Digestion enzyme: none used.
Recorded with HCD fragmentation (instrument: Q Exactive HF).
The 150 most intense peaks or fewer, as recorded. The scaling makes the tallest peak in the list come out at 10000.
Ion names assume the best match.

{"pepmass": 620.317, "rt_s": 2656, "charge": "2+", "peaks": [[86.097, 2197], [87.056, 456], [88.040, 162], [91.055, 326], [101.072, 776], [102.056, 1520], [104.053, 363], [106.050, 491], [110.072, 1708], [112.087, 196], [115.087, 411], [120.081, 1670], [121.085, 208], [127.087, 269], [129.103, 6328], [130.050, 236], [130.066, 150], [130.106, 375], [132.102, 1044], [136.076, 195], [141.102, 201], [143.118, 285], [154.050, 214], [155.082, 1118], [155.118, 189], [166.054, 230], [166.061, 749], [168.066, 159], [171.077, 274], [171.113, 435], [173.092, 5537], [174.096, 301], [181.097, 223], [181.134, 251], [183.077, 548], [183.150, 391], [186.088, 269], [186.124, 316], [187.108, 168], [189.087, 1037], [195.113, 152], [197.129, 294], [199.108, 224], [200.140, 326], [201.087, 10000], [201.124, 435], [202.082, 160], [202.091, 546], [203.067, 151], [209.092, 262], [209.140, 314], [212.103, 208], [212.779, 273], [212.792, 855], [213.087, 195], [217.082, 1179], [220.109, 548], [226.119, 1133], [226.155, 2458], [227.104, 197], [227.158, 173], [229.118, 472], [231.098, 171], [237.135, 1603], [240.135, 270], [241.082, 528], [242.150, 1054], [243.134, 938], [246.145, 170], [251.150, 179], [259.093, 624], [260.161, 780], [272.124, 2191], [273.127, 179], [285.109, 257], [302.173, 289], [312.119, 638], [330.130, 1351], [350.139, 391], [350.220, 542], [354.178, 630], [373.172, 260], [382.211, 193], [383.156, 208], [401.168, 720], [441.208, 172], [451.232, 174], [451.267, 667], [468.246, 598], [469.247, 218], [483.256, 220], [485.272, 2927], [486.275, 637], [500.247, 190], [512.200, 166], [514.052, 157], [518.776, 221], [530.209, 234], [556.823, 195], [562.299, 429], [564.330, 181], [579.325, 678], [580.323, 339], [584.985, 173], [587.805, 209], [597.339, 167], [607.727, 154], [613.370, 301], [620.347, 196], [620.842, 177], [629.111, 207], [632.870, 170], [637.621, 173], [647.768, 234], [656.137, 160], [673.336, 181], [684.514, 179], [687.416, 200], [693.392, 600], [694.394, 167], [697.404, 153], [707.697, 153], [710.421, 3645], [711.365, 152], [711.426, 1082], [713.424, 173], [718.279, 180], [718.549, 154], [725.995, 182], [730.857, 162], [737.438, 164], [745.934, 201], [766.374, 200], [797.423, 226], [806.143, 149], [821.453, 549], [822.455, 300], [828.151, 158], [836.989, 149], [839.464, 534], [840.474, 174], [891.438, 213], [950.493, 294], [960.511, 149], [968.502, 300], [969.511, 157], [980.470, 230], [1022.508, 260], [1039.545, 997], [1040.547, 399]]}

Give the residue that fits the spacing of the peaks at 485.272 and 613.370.
For a gap of 128.098, the match is lysine (K), with residue mass 128.095.

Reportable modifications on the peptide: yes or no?
No, none.

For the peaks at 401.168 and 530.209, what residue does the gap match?
A gap of 129.041 fits glutamate (E), residue mass 129.043.

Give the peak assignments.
{"86.097": "imm(L/I)", "101.072": "imm(Q)", "102.056": "imm(E)", "132.102": "y1", "173.092": "a2", "174.096": "a2 iso1", "183.077": "b2-18", "199.108": "EP-28 internal", "201.087": "b2", "202.091": "b2 iso1", "209.092": "EP-18 internal", "226.119": "PQ internal", "226.155": "PK internal", "227.104": "EP internal", "227.158": "PK internal iso1", "231.098": "EE-28 internal", "241.082": "EE-18 internal", "242.150": "y2-18", "243.134": "y2-17", "259.093": "EE internal", "260.161": "y2", "272.124": "b3", "273.127": "b3 iso1", "312.119": "EAE-18 internal", "330.130": "EAE internal", "354.178": "PQQ internal", "373.172": "a4", "383.156": "b4-18", "401.168": "b4", "451.267": "PKPQ internal", "468.246": "y4-17", "469.247": "y4-17 iso1", "485.272": "y4", "486.275": "y4 iso1", "512.200": "b5-18", "530.209": "b5", "579.325": "PKPQQ internal", "580.323": "PKPQQ internal iso1", "613.370": "y5", "693.392": "y6-17", "694.394": "y6-17 iso1", "710.421": "y6", "711.426": "y6 iso1", "821.453": "y7-18", "822.455": "y7-18 iso1", "839.464": "y7", "840.474": "y7 iso1", "950.493": "y8-18", "968.502": "y8", "969.511": "y8 iso1", "980.470": "b9", "1022.508": "y9-17", "1039.545": "y9", "1040.547": "y9 iso1"}

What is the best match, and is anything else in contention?
AEAEEPKPQQL (very strong, 99%)

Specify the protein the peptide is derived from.
Histone-lysine N-methyltransferase SETD1A (SETD1A, O15047), residues 1344 to 1354.